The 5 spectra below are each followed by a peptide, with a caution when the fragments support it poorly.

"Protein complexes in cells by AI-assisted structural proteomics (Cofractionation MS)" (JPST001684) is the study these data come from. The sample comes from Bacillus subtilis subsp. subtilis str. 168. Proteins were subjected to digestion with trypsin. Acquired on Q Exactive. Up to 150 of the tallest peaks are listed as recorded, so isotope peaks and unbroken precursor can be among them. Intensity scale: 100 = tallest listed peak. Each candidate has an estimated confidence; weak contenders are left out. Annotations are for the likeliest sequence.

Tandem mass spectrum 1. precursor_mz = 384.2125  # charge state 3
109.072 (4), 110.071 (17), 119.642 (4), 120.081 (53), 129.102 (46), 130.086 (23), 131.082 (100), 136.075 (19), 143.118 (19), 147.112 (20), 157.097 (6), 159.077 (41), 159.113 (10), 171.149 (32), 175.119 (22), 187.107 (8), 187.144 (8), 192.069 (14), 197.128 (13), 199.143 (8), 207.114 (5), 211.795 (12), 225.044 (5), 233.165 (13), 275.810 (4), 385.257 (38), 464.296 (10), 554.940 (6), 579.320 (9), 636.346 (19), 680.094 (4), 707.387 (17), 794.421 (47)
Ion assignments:
120.081 imm F
131.082 a2
159.077 b2
159.113 VS-CO internal
171.149 VV-CO internal
175.119 y1
187.107 VS internal
199.143 VV internal
464.296 y3
579.320 y4
636.346 y5
707.387 y6
794.421 y7
Suggested sequence: SAVVSAGDFK(me)R
Match probability: 0.60
Lower-ranked matches: SAVVSAGD(me)FKR (0.30)
Too few site-determining ions to place the modification firmly.
Taxon: Bacillus subtilis

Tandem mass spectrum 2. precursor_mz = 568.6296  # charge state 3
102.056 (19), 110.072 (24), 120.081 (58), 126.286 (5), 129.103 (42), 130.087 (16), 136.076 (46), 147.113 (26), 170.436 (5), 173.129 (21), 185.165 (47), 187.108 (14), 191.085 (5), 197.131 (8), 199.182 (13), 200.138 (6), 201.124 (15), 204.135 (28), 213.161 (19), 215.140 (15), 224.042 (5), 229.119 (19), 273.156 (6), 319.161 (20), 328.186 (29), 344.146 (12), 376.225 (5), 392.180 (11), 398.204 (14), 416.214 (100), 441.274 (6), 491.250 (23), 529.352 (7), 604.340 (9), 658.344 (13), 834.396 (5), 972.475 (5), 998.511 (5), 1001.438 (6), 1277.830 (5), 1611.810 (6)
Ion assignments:
102.056 imm E
129.103 y1-H2O
130.087 y1-NH3
136.076 imm Y
147.113 y1
185.165 a2
187.108 y2-NH3
201.124 ID-CO internal
204.135 y2
213.161 b2
229.119 ID internal
319.161 y3
328.186 b3
344.146 VED internal
376.225 LYV internal
392.180 DLY internal
398.204 y4-H2O
416.214 y4
441.274 b4
491.250 DLYV internal
604.340 b5
658.344 y6
Suggested sequence: VIDLYVEDVELPN(deam)GK
Match probability: 0.99
Lower-ranked matches: none close
Modified residues: deamidation on N13
Formula: C77H122N16O27
Mass error: +0.3 ppm
Cleavages seen: 9 of 14
Taxon: Bacillus subtilis
Residues whose order the peaks leave open: V1-I2, V6-V9, E10-L11

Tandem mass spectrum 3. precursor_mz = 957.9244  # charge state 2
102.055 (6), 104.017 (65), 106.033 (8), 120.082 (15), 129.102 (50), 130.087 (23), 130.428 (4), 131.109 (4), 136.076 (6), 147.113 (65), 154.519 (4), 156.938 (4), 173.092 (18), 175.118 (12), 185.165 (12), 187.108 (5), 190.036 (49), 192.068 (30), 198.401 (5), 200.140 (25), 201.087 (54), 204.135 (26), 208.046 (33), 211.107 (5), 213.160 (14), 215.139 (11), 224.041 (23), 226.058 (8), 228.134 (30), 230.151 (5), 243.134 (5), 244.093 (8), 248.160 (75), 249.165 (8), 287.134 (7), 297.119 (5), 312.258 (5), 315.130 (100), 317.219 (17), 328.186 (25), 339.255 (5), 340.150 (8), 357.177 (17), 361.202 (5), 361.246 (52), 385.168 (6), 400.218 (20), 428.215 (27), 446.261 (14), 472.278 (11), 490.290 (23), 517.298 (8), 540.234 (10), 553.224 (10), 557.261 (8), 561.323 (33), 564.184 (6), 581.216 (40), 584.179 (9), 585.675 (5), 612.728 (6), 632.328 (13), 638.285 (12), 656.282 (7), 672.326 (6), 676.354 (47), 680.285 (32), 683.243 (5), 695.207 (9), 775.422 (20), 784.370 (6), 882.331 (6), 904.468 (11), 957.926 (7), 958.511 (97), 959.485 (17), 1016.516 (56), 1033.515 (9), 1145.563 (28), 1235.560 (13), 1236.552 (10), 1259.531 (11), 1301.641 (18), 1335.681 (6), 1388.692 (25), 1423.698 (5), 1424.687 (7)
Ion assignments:
102.055 imm E
129.102 y1-H2O
130.087 y1-NH3
147.113 y1
173.092 a2
187.108 VS internal
200.140 NL-CO internal
201.087 b2
215.139 LT internal
228.134 NL internal
230.151 y2-H2O
243.134 EL internal
244.093 EN internal
248.160 y2
249.165 y2 isotope
287.134 a3
297.119 b3-H2O
315.130 b3
357.177 ENL internal
361.246 y3
400.218 a4
428.215 b4
472.278 y4-H2O
490.290 y4
553.224 a5
561.323 y5
564.184 b5-NH3
581.216 b5
676.354 y6
680.285 b6
775.422 y7
882.331 b8
904.468 y8
957.926 precursor 2+
1033.515 y9
1235.560 y11
Suggested sequence: AENLEVSDEEVDAELTK + an aluminium ion in place of three protons (+23.958 Da) (site open)
Match probability: 0.90
Lower-ranked matches: none close
Taxon: Bacillus subtilis

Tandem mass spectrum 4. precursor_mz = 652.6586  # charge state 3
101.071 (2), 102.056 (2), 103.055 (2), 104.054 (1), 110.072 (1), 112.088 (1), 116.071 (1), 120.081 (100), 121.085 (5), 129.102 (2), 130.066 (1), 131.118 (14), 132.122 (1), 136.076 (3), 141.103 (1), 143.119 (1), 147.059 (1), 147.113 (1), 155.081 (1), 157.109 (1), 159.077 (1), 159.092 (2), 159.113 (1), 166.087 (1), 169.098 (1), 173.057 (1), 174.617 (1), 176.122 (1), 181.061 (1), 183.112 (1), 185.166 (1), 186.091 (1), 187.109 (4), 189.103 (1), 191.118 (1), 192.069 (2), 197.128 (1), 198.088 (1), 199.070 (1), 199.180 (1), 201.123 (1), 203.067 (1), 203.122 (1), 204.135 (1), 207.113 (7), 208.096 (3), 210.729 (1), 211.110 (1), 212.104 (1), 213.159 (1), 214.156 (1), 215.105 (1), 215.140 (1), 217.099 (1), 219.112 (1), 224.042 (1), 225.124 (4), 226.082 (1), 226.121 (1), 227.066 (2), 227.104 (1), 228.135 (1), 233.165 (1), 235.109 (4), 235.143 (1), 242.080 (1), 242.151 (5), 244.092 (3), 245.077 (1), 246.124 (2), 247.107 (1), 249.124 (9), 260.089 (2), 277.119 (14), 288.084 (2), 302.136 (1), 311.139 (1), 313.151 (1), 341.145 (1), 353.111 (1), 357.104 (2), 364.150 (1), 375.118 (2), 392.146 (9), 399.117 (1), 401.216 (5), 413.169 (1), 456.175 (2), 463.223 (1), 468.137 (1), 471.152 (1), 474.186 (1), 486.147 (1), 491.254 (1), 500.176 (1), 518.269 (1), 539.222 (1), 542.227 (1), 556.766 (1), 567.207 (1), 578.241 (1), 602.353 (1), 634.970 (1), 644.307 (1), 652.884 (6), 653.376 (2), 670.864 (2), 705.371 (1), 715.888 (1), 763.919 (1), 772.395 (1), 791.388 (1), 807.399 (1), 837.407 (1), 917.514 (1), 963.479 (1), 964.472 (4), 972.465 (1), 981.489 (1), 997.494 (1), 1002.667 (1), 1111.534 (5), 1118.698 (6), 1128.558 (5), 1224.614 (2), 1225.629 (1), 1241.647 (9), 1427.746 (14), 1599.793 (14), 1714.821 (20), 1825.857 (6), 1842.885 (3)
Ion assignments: no ion series assigned
Suggested sequence: unassigned

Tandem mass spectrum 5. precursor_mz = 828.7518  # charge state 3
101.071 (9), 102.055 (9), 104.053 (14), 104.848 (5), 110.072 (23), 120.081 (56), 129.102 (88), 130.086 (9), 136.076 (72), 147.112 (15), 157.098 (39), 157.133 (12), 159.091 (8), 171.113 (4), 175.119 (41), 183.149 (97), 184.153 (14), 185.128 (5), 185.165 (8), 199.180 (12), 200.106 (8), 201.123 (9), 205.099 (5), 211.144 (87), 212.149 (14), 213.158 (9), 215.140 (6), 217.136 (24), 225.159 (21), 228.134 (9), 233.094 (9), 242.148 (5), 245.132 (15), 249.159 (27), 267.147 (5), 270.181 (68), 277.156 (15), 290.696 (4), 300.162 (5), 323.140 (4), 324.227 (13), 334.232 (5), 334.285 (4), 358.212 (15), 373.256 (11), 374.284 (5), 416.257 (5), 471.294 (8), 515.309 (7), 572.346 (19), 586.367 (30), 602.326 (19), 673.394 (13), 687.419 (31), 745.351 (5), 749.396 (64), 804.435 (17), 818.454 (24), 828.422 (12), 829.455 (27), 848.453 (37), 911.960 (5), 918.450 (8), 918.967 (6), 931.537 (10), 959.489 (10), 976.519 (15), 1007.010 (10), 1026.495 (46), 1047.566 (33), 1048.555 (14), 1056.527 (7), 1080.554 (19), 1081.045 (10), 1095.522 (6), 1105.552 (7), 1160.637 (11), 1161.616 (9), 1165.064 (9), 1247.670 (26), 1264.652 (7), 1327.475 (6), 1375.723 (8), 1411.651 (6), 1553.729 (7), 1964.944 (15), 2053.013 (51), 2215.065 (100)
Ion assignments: no ion series assigned
Suggested sequence: none found